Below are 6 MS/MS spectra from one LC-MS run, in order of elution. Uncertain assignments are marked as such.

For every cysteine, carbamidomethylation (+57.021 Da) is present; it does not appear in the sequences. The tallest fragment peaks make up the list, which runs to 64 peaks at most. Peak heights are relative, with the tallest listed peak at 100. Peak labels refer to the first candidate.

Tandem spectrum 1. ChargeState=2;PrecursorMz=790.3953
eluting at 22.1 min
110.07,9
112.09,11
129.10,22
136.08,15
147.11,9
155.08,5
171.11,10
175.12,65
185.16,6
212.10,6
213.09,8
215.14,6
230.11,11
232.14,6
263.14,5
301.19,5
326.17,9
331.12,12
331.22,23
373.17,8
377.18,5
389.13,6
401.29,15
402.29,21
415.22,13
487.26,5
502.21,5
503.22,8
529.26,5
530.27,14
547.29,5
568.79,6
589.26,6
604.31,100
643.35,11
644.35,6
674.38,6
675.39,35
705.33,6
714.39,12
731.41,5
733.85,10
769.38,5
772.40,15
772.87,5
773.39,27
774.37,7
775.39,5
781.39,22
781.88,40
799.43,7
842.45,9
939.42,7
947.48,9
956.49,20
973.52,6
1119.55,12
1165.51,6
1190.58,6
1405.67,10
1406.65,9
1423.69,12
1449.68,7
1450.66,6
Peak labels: none
Proposed sequence: no confident match

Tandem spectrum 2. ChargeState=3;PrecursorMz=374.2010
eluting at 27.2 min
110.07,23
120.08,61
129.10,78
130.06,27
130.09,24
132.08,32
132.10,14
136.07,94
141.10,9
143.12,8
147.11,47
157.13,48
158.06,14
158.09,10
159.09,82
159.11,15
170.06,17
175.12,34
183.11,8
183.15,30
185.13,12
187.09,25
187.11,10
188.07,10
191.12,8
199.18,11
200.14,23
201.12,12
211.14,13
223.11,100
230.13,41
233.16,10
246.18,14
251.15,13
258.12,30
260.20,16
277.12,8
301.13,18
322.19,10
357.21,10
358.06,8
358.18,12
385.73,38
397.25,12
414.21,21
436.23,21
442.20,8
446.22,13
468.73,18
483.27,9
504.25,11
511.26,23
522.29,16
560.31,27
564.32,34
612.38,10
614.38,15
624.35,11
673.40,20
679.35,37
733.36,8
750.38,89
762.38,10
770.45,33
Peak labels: 120.08 imm F; 157.13 a2; 159.09 imm W; 175.12 y1; 185.13 b2; 322.19 y2; 436.23 y3; 468.73 y7++; 504.25 y8++; 564.32 y4; 679.35 y5; 733.36 y6-NH3; 750.38 y6
Proposed sequence: LAWADKNFR
Probability: 0.99

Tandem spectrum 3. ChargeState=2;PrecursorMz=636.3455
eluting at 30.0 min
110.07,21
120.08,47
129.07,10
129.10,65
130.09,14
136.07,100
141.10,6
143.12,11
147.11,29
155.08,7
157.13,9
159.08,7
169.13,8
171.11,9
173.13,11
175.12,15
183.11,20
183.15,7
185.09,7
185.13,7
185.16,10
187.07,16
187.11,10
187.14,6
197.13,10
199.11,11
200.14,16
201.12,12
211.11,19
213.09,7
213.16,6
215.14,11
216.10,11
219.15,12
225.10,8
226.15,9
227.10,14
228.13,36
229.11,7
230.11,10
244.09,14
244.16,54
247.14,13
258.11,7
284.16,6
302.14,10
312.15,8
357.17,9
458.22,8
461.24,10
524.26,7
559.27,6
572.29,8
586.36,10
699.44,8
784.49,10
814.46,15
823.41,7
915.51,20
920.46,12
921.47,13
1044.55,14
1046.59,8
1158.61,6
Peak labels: 129.10 y1-H2O; 130.09 y1-NH3; 147.11 y1; 200.14 a2; 211.11 b2-NH3; 226.15 y2-H2O; 228.13 b2; 244.16 y2; 357.17 b3; 458.22 b4; 586.36 y5; 814.46 y7; 915.51 y8; 1044.55 y9
Proposed sequence: LNETDLTQIPK
Probability: 0.99

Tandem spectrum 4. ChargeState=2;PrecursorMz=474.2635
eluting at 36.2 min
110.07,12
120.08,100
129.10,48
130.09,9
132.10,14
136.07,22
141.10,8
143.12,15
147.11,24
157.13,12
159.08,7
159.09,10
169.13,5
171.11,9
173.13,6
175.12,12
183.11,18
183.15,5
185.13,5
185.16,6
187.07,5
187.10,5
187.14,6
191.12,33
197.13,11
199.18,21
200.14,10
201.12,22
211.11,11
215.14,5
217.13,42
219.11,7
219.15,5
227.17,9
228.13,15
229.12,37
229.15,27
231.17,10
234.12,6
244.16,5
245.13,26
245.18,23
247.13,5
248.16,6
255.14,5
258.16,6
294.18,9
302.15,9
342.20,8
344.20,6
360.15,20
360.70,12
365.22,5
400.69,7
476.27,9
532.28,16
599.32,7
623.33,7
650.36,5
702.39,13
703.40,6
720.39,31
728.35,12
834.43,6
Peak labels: 120.08 imm F; 129.10 y1-H2O; 130.09 y1-NH3; 147.11 y1; 200.14 a2; 211.11 b2-NH3; 228.13 b2; 248.16 y2; 360.15 internal PFD; 360.70 y6++; 476.27 y4; 623.33 y5; 720.39 y6; 834.43 y7
Proposed sequence: INPFDLTK
Probability: 0.99

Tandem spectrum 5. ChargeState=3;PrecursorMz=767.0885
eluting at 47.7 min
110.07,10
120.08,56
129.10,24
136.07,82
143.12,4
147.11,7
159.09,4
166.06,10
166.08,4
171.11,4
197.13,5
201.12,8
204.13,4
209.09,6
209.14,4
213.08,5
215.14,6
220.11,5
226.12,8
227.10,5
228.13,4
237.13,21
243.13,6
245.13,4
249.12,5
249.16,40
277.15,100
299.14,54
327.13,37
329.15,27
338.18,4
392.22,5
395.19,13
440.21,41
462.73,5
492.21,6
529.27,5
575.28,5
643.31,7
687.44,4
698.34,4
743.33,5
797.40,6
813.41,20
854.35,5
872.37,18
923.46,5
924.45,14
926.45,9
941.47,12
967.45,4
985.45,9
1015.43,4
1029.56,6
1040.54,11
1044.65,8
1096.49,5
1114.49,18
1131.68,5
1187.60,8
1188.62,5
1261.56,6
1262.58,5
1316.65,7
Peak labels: 120.08 imm F; 129.10 y1-H2O; 147.11 y1; 226.12 b2-NH3; 687.44 y6; 698.34 b7; 797.40 b8; 926.45 b9; 1044.65 y9; 1131.68 y10
Proposed sequence: NKPETGAVELESPFILLADKK
Probability: 0.70

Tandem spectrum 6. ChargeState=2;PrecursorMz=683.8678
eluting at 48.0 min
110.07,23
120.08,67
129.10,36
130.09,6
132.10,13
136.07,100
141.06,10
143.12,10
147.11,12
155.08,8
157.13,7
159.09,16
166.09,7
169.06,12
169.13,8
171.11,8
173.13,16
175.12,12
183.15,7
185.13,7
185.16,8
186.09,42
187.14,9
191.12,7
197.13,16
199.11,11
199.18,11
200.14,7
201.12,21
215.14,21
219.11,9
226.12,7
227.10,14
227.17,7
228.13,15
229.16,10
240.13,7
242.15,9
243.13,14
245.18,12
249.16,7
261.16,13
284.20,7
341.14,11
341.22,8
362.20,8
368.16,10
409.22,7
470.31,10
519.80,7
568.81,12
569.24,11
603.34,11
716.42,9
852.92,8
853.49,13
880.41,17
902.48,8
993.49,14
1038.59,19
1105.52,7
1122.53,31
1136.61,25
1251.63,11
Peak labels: 110.07 imm H; 132.10 y1; 141.06 b2-H2O; 227.17 y2-H2O; 245.18 y2; 409.22 b4; 880.41 b8; 993.49 b9; 1105.52 b10-NH3; 1122.53 b10
Proposed sequence: GTLHLNDELEIL
Probability: 0.80

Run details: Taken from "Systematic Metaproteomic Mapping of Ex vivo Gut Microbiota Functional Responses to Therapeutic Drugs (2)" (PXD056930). Recorded for this sample: organism: human gut metagenome; material: feces (ex vivo cultured gut microbiota). The peptides come from proteins digested with trypsin. Fragmentation was carried out by HCD, with Orbitrap Exploris 480 as the instrument.